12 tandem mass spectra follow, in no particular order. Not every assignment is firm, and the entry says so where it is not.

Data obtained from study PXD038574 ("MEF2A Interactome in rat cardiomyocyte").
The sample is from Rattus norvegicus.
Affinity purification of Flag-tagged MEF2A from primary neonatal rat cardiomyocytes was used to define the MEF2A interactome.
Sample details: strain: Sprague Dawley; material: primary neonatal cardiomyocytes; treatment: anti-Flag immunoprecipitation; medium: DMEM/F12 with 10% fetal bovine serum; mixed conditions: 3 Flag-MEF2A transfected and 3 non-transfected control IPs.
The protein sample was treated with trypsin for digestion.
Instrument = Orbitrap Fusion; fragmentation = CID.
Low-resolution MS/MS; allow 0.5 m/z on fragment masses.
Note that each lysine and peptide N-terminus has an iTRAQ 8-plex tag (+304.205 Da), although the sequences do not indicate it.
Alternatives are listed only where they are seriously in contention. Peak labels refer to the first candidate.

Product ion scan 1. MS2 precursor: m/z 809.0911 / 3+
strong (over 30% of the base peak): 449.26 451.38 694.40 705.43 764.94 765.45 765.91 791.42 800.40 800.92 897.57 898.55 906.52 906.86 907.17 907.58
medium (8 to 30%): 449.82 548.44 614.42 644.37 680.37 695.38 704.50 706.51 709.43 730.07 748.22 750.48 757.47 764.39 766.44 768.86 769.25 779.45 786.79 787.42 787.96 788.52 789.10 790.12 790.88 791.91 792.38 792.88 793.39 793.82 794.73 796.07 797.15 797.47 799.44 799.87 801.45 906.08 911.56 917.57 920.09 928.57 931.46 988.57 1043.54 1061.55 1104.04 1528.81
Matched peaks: y4++ 449.26, y1 451.38, y2 614.42, b11++ 764.94, y10-H2O++ 797.15, y3 800.40, y4 897.57, y4 isotope 898.55, b13++ 906.86, b6-NH3 911.56, b6 928.57, b7 1043.54, b11 1528.81
Suggested sequence: INPADIDLENEPWYK
Confidence in the match: 95%
Molecular formula: C97[13C]14H169N25[15N]2O33
Mass error: -11.2 ppm
Share of listed intensity explained: 31%
Backbone bonds with an ion: 6 of 14
From protein: Sorbin and SH3 domain containing 2 (Sorbs2, A0ABK0LBD9)
Residues: 380-394
Organism: Rattus norvegicus

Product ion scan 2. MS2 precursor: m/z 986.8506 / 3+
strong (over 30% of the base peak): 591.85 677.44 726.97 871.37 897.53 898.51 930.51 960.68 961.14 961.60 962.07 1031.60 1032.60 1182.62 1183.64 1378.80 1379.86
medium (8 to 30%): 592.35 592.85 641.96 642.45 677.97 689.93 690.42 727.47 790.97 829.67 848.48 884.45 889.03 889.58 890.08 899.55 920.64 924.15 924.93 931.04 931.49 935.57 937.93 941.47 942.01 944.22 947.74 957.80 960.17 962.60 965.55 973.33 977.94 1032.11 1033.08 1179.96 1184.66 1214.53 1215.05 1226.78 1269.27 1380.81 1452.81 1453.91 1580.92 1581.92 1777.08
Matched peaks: y11++ 591.85, b4-H2O 642.45, b13++ 677.44, y13++ 689.93, b14++ 726.97, b15++ 790.97, b17++ 889.03, y8 897.53, y8 isotope 898.51, b8 930.51, b18++ 937.93, b20++ 1031.60, y11 1182.62, y11 isotope 1183.64, y13 1378.80, y13 isotope 1379.86, b14 1452.81, b14 isotope 1453.91, b15 1580.92, b15 isotope 1581.92, b17 1777.08
Suggested sequence: AVQGGAAAPVVGAVQPVPGMPPMTQAPR
Confidence in the match: 60%

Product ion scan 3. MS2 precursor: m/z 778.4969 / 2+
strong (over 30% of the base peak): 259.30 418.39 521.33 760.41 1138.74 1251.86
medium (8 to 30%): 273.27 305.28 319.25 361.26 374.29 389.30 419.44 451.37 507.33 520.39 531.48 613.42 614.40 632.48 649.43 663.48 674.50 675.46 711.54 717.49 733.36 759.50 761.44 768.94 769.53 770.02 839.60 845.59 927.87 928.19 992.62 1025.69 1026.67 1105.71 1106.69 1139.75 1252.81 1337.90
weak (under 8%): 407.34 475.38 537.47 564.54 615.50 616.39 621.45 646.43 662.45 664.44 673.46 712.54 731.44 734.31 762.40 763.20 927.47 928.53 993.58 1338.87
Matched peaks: b1 418.39, b1 isotope 419.44, y1 451.37, b2 531.48, y2 564.54, y3 711.54, y3 isotope 712.54, b3 717.49, precursor-H2O++ 769.53, y4 839.60, b4 845.59, b5 992.62, b5 isotope 993.58, y5 1025.69, y5 isotope 1026.67, b6 1105.71, b6 isotope 1106.69, y6 1138.74, y6 isotope 1139.75
Suggested sequence: IIWQFIK
Confidence in the match: 90%
Molecular formula: C63[13C]14H122N16[15N]2O15
Mass error: +2.9 ppm
Share of listed intensity explained: 29%
Backbone bonds with an ion: 6 of 6

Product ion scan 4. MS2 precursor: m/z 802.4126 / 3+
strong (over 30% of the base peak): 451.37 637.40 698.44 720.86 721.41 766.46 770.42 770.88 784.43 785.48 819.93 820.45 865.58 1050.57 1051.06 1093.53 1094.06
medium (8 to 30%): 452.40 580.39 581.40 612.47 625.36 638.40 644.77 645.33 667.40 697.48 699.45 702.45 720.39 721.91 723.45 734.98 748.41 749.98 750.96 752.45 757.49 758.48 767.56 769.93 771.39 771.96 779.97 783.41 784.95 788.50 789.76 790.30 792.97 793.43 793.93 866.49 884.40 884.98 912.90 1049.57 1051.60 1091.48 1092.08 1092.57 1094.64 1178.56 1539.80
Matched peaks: y1 451.37, y3 637.40, a4 697.48, b10++ 721.41, y4 752.45, b11++ 770.88, y5 865.58, y5 isotope 866.49, y13++ 884.40
Suggested sequence: FVSSPEEVM[+15.9949]DVIDEGK
Confidence in the match: 85%
Alternative assignments: SVGDGETVEFDVVEGEK at M+1, 5%
Molecular formula: C91[13C]14H169N23[15N]2O36S
Mass error: -5.5 ppm
Share of listed intensity explained: 22%
Backbone bonds with an ion: 6 of 15
From protein: Kinesin heavy chain isoform 5C (Kif5c, P56536)
Residues: 173-188
Organism: Rattus norvegicus

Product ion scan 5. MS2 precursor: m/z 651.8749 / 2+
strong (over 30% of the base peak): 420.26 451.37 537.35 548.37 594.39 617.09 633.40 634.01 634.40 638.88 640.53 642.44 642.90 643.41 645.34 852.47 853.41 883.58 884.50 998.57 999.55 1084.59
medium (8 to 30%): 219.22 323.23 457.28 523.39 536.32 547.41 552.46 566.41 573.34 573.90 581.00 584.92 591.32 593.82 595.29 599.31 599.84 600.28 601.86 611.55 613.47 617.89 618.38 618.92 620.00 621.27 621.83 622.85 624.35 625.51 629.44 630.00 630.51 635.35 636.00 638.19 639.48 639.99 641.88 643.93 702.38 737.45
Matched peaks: no assignments
Suggested sequence: no peptide assigned

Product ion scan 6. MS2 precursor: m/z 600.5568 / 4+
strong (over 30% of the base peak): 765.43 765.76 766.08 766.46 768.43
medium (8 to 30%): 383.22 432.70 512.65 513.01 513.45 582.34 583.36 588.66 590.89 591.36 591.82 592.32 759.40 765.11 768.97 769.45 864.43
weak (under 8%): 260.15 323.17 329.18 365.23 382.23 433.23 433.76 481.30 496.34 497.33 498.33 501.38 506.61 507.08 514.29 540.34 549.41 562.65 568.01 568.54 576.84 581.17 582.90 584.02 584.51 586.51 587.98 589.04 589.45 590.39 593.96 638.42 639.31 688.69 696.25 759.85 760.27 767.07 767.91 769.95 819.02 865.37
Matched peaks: no assignments
Suggested sequence: none found

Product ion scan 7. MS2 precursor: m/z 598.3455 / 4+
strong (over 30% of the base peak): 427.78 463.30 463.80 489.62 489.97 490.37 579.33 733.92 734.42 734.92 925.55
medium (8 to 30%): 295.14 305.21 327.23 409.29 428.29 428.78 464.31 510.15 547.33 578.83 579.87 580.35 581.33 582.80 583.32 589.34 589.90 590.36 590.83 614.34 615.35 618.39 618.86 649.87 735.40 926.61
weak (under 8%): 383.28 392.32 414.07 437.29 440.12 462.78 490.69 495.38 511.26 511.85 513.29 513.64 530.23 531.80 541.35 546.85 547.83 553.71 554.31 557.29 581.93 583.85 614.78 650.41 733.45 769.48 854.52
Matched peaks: no assignments
Suggested sequence: no confident match

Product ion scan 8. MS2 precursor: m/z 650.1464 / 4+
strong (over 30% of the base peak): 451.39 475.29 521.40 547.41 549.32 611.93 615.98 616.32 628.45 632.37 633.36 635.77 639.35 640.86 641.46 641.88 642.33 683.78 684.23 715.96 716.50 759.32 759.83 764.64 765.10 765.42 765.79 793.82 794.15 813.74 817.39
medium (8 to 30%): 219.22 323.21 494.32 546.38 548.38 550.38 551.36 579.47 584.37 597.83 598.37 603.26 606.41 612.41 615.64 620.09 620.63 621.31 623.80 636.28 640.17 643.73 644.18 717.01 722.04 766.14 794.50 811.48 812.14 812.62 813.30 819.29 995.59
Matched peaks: no assignments
Suggested sequence: unknown

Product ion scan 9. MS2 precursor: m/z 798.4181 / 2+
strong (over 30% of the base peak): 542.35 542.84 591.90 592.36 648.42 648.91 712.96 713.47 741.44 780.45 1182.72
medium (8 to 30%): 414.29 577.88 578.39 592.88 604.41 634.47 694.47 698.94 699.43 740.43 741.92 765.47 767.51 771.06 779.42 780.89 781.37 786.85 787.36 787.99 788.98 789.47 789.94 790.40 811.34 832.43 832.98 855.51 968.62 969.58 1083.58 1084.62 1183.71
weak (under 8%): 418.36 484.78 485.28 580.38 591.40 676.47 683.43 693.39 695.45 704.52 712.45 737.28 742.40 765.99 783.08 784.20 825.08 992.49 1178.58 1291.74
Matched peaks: no assignments
Suggested sequence: no peptide assigned

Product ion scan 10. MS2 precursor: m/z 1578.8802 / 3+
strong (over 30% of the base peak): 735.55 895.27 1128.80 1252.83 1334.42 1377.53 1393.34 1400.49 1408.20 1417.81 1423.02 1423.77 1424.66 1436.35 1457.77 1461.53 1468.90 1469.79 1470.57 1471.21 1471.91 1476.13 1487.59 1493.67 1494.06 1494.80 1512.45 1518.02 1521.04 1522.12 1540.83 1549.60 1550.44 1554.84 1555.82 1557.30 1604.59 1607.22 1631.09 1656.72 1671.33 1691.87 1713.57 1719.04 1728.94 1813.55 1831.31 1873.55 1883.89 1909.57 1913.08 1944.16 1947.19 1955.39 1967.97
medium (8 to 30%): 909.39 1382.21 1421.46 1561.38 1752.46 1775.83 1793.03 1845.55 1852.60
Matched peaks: y22+++ 895.27, y10-H3PO4 1423.77, y9 1424.66, y12 1691.87, b32++ 1913.08
Suggested sequence: RFVLFLENFAPLVNSLSLGIANPLLLGPS[+79.9663]PLHFAQIK
Confidence in the match: 45%
Alternative assignments: RFVLFLENFAPLVNS[+79.9663]LSLGIANPLLLGPSPLHFAQIK, 5%; RFVLFLENFAPLVNSLS[+79.9663]LGIANPLLLGPSPLHFAQIK, 5%

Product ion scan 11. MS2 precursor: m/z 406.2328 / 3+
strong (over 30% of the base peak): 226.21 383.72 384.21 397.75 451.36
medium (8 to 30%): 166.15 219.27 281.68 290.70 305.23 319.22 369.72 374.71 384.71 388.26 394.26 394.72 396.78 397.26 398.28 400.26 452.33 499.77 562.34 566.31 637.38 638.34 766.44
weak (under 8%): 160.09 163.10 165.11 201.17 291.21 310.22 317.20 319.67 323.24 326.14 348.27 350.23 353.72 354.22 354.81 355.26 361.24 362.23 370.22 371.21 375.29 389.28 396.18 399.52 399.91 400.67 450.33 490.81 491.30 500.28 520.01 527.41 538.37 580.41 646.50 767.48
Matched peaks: no assignments
Suggested sequence: no peptide assigned

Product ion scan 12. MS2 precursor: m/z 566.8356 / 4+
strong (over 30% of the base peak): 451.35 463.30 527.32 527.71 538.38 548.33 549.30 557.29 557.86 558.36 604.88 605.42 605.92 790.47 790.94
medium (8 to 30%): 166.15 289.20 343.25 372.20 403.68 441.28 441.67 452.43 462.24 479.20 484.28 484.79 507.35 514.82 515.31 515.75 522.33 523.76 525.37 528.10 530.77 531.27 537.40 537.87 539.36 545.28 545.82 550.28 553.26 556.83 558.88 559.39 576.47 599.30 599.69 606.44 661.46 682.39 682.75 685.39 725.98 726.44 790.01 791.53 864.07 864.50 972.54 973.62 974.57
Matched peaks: y3++ 343.25, y1 451.35, y1 isotope 452.43, b3++ 484.28, y2 538.38, y2 isotope 539.36, b4++ 548.33, b5++ 604.88, b6++ 661.46, y3 685.39, b7++ 725.98, b8++ 790.47, b9++ 864.07
Suggested sequence: TKEQILEEFSK
Confidence in the match: 98%
Molecular formula: C81[13C]21H170N23[15N]3O30
Mass error: -2.6 ppm
Share of listed intensity explained: 27%
Backbone bonds with an ion: 8 of 10